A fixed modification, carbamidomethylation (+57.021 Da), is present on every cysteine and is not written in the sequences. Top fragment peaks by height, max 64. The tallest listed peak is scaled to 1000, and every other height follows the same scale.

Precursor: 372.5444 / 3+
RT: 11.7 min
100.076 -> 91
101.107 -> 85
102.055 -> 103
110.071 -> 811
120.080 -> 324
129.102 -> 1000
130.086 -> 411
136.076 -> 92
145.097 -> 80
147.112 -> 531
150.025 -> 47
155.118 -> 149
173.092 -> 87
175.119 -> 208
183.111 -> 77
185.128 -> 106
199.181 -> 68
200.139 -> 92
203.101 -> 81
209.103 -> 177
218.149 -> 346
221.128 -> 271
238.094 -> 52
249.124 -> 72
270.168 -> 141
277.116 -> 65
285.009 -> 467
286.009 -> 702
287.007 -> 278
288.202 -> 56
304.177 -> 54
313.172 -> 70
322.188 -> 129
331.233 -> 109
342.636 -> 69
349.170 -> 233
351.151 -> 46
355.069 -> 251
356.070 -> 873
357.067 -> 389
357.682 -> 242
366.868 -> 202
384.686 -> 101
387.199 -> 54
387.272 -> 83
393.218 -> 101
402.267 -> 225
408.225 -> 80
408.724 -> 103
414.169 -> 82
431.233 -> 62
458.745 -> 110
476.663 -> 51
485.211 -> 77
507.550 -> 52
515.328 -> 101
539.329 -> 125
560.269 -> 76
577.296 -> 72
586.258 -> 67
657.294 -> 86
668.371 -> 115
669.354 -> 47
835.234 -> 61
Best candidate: KATFQ(deam)HAIAK [near certain]
Modifications: deamidation on Q5 | Share of listed intensity explained: 49% | Protein match: Albumin 2 (alb2, Q03156) | Location: 200-209 | Observed mass: 1114.611 Da | Stretches of unproven order: K1-A2
Interpreted peaks: a1 = 101.107, immonium H = 110.071, immonium F = 120.080, y1-H2O = 129.102, y1-NH3 = 130.086, y1 = 147.112, b2-NH3 = 183.111, b2 = 200.139, y2 = 218.149, y5++ = 270.168, internal HAI = 322.188, y3 = 331.233, b6-NH3++ = 349.170, b6++ = 357.682, precursor-NH3+++ = 366.868, b7-NH3++ = 384.686, y4 = 402.267, y7++ = 408.225, y8++ = 458.745, internal FQ(deam)HA = 485.211, y5 = 539.329, b5-NH3 = 560.269, b5 = 577.296, y6 = 668.371

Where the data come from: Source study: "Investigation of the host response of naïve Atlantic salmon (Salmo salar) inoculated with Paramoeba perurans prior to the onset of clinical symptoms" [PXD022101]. Sample: Salmo salar. The sample: material: blood serum. The sample was digested using trypsin. Run on Q Exactive, fragmented with HCD.